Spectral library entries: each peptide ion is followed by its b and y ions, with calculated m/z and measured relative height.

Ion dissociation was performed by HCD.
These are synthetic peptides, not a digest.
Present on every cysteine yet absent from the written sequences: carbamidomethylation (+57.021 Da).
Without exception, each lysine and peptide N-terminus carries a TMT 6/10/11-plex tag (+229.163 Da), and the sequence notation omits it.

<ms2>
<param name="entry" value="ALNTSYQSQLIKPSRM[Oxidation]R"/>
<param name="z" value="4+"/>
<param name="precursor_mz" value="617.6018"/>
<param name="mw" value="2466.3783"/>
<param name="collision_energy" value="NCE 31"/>
<mz_array>175.119 301.207 414.291 487.624 528.334 530.310 566.845 584.664 623.387 629.382 662.340 687.416 716.414 730.932 765.096 794.961 876.493 879.477 1007.536</mz_array>
<intensity_array>17 17 17 17 33 17 25 25 25 42 8 25 100 83 8 50 33 42 8</intensity_array>
<ion>"y(1)" "b(1)" "b(2)" "y(10)(3+)" "b(3)" "y(11)(3+)" "y(7)(2+)" "y(12)(3+)" "y(8)(2+)" "b(4)" "y(5)" "y(9)(2+)" "b(5)" "y(10)(2+)" "b(16)(3+)" "y(11)(2+)" "y(12)(2+)" "b(6)" "b(7)"</ion>
</ms2>

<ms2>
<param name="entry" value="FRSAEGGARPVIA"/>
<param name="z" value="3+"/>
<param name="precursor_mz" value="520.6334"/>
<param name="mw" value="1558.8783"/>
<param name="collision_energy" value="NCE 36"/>
<mz_array>203.139 267.173 310.690 346.208 377.239 399.260 410.729 439.240 467.751 503.269 581.320 679.381 683.420 740.441 869.484 940.521 1027.553</mz_array>
<intensity_array>46 57 21 11 11 11 79 32 25 61 18 11 25 100 25 18 14</intensity_array>
<ion>"y(2)" "b(2)(2+)" "b(3)(2+)" "b(4)(2+)" "b(1)" "y(4)" "b(5)(2+)" "b(6)(2+)" "b(7)(2+)" "b(8)(2+)" "b(9)(2+)" "b(11)(2+)" "y(7)" "y(8)" "y(9)" "y(10)" "y(11)"</ion>
</ms2>

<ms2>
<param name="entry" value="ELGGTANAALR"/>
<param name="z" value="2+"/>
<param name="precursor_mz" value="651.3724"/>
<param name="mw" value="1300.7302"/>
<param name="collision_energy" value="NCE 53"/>
<mz_array>175.119 288.203 359.213 430.277 472.297 529.318 544.320 586.340 615.357 687.387 758.425 830.448 872.468 943.532</mz_array>
<intensity_array>100 8 80 7 26 23 3 36 6 39 18 3 14 4</intensity_array>
<ion>"y(1)" "y(2)" "b(1)" "y(4)" "b(2)" "b(3)" "y(5)" "b(4)" "y(6)" "b(5)" "b(6)" "y(9)" "b(7)" "y(10)"</ion>
</ms2>

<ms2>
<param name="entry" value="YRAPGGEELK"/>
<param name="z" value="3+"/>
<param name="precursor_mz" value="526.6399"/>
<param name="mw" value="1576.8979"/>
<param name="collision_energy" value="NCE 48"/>
<mz_array>275.171 376.276 393.234 416.237 479.774 480.759 489.360 545.280 549.335 601.822 618.402 620.372 747.445 804.466 831.467 861.488 958.541 960.510 1029.578 1089.553</mz_array>
<intensity_array>51 100 31 5 4 23 49 21 17 3 20 2 3 9 4 11 12 10 3 10</intensity_array>
<ion>"b(2)(2+)" "y(1)" "b(1)" "b(6)(2+)" "y(7)(2+)" "b(7)(2+)" "y(2)" "b(8)(2+)" "b(2)" "b(9)(2+)" "y(3)" "b(3)" "y(4)" "y(5)" "b(6)" "y(6)" "y(7)" "b(7)" "y(8)" "b(8)"</ion>
</ms2>

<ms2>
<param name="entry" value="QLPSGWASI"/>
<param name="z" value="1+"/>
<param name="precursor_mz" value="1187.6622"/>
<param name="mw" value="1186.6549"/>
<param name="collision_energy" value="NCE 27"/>
<mz_array>358.229 471.313 568.366 655.398 712.419 717.357 830.441 898.498 969.536 1056.568</mz_array>
<intensity_array>34 100 4 12 17 39 23 39 35 23</intensity_array>
<ion>"b(1)" "b(2)" "b(3)" "b(4)" "b(5)" "y(7)" "y(8)" "b(6)" "b(7)" "b(8)"</ion>
</ms2>